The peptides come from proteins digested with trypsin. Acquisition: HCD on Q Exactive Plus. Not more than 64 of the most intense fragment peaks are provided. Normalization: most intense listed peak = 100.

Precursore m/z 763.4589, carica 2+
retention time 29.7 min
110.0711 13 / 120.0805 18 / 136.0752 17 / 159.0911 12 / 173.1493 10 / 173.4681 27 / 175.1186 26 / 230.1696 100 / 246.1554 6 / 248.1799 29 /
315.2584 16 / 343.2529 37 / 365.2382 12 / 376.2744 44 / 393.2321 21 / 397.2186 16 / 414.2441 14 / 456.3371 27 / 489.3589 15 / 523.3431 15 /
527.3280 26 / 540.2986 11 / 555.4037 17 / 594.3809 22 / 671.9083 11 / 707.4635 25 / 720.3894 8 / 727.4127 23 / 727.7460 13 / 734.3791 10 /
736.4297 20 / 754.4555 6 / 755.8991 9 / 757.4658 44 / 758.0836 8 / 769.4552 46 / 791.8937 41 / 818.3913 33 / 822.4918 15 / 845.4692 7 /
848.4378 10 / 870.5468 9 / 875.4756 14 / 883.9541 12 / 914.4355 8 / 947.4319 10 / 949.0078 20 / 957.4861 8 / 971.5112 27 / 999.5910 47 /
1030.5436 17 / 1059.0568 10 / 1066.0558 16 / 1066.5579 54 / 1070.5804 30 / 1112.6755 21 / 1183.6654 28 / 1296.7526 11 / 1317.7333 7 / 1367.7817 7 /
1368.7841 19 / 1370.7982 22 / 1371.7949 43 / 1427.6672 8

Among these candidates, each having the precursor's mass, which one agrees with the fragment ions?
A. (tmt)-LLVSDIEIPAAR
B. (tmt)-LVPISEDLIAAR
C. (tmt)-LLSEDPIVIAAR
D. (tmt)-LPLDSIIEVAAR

(tmt)-LLVSDIEIPAAR, candidate A. The b and y ions that match come to 15 for A, 4 for B, 6 for C and 4 for D.

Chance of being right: 99%
Marked peaks:
  175.1186 y_1
  230.1696 cleaved tag
  246.1554 y_2
  315.2584 a_1
  343.2529 b_1
  397.2186 y_4-NH3
  414.2441 y_4
  456.3371 b_2
  527.3280 y_5
  555.4037 b_3
  754.4555 precursor-H2O 2+
  757.4658 b_5
  769.4552 y_7
  870.5468 b_6
  971.5112 y_9
  999.5910 b_7
  1070.5804 y_10
  1112.6755 b_8
  1183.6654 y_11